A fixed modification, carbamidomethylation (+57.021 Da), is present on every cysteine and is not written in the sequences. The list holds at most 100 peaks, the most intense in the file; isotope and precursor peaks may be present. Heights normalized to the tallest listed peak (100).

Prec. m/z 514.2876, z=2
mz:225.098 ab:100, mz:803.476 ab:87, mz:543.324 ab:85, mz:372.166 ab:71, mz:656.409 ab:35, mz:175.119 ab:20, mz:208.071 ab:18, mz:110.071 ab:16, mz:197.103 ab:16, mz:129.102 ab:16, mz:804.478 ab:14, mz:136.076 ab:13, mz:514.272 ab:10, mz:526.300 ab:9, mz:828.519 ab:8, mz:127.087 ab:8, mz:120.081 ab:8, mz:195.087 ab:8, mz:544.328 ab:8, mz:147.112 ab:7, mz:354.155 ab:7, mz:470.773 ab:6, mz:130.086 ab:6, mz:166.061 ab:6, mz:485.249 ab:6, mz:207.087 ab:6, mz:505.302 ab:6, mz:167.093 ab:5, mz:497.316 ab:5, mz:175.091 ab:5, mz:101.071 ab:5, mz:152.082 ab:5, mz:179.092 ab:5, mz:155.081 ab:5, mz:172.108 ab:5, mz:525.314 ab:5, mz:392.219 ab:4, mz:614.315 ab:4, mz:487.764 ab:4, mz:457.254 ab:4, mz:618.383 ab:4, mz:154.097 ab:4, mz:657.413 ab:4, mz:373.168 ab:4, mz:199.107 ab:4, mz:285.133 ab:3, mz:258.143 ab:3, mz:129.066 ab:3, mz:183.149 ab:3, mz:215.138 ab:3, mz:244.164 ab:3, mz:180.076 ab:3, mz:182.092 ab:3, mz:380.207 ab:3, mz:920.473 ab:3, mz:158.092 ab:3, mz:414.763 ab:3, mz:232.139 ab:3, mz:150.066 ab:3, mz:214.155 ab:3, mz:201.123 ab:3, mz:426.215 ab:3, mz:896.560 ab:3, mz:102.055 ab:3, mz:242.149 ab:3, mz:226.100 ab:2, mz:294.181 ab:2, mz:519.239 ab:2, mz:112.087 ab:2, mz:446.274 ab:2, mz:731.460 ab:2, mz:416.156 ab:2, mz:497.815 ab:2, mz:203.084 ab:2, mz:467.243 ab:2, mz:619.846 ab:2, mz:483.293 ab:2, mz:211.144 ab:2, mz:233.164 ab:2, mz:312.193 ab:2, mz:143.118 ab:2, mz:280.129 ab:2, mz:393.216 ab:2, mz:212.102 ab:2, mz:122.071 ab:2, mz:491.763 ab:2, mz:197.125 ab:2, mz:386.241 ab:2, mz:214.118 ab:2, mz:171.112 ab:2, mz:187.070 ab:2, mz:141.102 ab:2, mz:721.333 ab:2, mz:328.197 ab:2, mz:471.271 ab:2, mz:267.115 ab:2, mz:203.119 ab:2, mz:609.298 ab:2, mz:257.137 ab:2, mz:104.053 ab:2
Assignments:
ion	m/z
imm H	110.07
imm R-NH3	112.09
imm F	120.08
int(IG-CO)	143.12
y1-NH3	158.09
int(IG)	171.11
y1	175.12
int(IP-CO)	183.15
a2	197.10
int(PT)	199.11
b2-H2O	207.09
int(IP)	211.14
int(TI)	215.14
b2	225.10
b2 13C	226.10
y2	232.14
int(HF-CO)	257.14
int(HF)	285.13
int(IPT-H2O)	294.18
int(IPT)	312.19
y3-NH3	328.20
b3-H2O	354.16
b3	372.17
b3 13C	373.17
y4	446.27
a4	457.25
b4-H2O	467.24
y8(2+)	470.77
y8(2+) 13C	471.27
b4	485.25
y5-H2O	525.31
y5-NH3	526.30
y5	543.32
y5 13C	544.33
y6	656.41
y6 13C	657.41
y7	803.48
y7 13C	804.48
Candidate peptides:
- SHFIPTIGR (prob. 0.99)
Error: -0.4 ppm
Intensity explained: 68%
Taxon: Mus musculus
Measured neutral mass: 1026.561 Da
Order taken from the database: T6-I7

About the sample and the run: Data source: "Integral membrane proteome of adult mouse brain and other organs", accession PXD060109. The biological source of the sample is Mus musculus. Recorded for this sample: genotype: wild type; material: skeletal muscle; extract: integral membrane fraction (carbonate-extracted); time: adult. Enzyme: trypsin.